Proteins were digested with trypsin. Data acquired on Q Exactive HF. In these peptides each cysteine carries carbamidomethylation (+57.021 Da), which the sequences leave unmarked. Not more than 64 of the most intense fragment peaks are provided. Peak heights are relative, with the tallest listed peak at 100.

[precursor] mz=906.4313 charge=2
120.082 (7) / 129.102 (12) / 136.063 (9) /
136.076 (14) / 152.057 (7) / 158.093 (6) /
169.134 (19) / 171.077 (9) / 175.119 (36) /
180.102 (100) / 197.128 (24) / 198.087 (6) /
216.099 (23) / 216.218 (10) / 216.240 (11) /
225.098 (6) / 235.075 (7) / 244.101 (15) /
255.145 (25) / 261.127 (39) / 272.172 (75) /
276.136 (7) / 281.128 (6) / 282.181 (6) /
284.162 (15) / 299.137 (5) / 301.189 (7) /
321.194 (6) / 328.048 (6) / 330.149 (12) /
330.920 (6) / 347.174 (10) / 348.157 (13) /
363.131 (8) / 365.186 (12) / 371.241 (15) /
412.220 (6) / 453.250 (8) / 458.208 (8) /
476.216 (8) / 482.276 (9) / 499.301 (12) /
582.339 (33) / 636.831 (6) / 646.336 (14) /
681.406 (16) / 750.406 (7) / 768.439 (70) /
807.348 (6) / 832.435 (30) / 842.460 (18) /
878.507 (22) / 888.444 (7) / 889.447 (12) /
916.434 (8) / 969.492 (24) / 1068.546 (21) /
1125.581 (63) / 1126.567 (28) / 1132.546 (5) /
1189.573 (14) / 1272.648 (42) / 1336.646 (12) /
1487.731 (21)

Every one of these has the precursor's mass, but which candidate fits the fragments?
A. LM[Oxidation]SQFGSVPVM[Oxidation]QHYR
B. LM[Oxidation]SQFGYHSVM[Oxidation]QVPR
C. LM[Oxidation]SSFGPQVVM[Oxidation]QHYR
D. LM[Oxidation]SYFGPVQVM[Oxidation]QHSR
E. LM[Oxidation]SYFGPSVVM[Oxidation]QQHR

Best fit: B

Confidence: very strong, 99%
Fragment assignments:
175.119  y1
272.172  y2
371.241  y3
499.301  y4
646.336  y5
832.435  y7
969.492  y8
1132.546  y9
1189.573  y10
1336.646  y11
261.127  b2
348.157  b3
476.216  b4
158.093  y1-17
255.145  y2-17
482.276  y4-17
582.339  y5-64
681.406  y6-64
768.439  y7-64
1125.581  y10-64
1272.648  y11-64
1487.731  y13-64
197.128  b2-64
284.162  b3-64
330.149  b3-18
412.220  b4-64
458.208  b4-18
916.434  b8-64
363.131  internal-M[Oxidation]SQ
120.082  imm F
136.076  imm Y